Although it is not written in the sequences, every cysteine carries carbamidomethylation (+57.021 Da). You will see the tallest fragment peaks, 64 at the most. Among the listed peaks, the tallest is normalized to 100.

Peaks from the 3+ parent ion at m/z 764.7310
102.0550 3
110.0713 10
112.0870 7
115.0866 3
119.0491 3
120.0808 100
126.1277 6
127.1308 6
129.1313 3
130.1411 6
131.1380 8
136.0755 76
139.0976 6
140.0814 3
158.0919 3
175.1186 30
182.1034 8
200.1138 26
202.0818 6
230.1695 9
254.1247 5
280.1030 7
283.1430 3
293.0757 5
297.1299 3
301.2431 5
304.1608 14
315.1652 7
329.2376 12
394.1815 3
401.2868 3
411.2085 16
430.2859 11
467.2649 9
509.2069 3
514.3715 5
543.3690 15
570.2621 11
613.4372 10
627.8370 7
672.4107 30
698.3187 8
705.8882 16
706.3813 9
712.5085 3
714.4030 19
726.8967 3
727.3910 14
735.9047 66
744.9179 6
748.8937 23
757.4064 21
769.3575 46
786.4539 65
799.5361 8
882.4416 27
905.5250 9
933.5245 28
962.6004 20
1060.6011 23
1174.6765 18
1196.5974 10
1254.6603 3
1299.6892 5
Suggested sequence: TKVTLENFYSNLIAQHEER
Conf.: good
PTMs: none | Molecular formula: C101H158N28O33 | Theoretical neutral mass: 2291.1546 Da | Precursor error: +7.2 ppm | Matched intensity: 37% | Species: Homo sapiens | Neutral mass: 2291.171 Da
Annotation: {"102.0550": "immonium E", "110.0713": "immonium H", "112.0870": "immonium R-NH3", "120.0808": "immonium F", "136.0755": "immonium Y", "158.0919": "y1-NH3", "175.1186": "y1", "304.1608": "y2", "315.1652": "SNL internal", "570.2621": "y4", "698.3187": "y5", "769.3575": "y6", "882.4416": "y7", "1196.5974": "y10"}

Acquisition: This sample is of Homo sapiens origin. Human lung cancer cell line U1810 was transfected with a miR-372-3p mimic (AAGUGC seed motif) or a control siRNA, in biological triplicate. Proteome changes were measured by TMT-10plex labelling with HiRIEF fractionation to find targets of AAGUGC-microRNAs. Sample conditions: strain: U1810; material: lung cancer cell line cells; time: 32 h after transfection; method: TMT-10plex, HiRIEF, Q Exactive. Fragmentation | HCD.